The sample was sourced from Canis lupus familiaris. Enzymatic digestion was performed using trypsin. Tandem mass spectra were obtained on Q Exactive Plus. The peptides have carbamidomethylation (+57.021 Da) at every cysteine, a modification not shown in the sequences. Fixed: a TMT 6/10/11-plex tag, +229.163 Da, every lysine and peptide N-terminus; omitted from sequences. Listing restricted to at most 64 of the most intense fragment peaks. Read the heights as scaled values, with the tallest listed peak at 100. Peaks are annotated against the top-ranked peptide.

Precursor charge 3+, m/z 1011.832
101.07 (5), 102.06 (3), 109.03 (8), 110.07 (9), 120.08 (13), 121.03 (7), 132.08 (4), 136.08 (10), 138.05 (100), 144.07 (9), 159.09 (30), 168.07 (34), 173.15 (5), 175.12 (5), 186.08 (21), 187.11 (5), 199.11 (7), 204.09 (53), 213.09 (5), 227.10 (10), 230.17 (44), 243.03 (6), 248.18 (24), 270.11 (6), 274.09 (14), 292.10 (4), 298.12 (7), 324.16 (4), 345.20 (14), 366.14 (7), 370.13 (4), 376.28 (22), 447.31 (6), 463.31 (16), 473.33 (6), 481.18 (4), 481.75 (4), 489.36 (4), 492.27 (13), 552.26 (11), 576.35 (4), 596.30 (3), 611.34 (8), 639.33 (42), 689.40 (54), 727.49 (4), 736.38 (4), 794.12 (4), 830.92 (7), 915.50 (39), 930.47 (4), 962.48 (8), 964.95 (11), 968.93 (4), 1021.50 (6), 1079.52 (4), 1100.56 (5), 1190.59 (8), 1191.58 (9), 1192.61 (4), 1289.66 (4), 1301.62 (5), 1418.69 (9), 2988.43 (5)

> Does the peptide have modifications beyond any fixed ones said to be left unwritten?
No, none to report.

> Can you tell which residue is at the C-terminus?
Lysine (K)

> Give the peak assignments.
376.28,y1
463.31,y2
689.40,y4
915.50,y6
1100.56,y8
345.20,b1
492.27,b2
639.33,b3
736.38,b4
962.48,b6
1190.59,b8
1289.66,b9
1418.69,b10
611.34,a3
324.16,int(PPE)
552.26,int(PPEID)
101.07,Imm-Q
102.06,Imm-E
120.08,Imm-F
159.09,Imm-W
230.17,tag ion
1191.58,b8 isotope

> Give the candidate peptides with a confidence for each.
DFFPPEIDVEWQSNGQPEPESK - very high

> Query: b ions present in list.
b1, b2, b3, b4, b6, b8, b9 and b10.